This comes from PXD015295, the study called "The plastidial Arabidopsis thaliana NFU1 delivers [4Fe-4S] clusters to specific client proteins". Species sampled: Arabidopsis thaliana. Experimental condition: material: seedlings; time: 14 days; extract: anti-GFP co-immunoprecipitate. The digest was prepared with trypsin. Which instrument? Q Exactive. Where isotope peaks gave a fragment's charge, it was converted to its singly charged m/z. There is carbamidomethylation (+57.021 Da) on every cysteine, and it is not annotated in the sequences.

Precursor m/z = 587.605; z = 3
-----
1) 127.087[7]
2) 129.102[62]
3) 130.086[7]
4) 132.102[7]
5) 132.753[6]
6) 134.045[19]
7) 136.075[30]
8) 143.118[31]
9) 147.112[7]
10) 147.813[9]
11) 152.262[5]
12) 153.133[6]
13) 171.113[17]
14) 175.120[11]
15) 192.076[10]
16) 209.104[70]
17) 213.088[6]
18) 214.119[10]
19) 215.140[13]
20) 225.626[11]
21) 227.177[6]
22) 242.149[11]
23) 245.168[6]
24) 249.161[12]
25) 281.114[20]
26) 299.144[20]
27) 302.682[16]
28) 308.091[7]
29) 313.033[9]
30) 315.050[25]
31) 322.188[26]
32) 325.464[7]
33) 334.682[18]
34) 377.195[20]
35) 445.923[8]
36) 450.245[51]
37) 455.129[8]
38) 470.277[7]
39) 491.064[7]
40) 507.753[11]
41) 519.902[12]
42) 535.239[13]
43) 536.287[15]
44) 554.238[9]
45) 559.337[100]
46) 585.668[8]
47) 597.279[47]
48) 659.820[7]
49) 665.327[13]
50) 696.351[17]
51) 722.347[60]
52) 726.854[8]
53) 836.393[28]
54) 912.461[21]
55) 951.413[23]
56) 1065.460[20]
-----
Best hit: AHIQM[+15.9949]VNDNGERVFD, probability 0.99
Chemical formula: C73H113N23O26S
Cleavages seen: 12 of 14
Source protein: 12S seed storage protein CRB (CRB, P15456)
Protein's organism: Arabidopsis thaliana
Measured neutral mass: 1759.793 Da
Termini: one end was not made by the enzyme
Interpreted peaks: 134.045 = y1 | 281.114 = y2 | 536.287 = y4 | 665.327 = y5 | 722.347 = y6 | 836.393 = y7 | 951.413 = y8 | 1065.460 = y9 | 209.104 = b2 | 322.188 = b3 | 450.245 = b4 | 225.626 = b4²⁺ | 597.279 = b5 | 299.144 = b5²⁺ | 696.351 = b6 | 214.119 = int(VN) | 242.149 = int(IQ)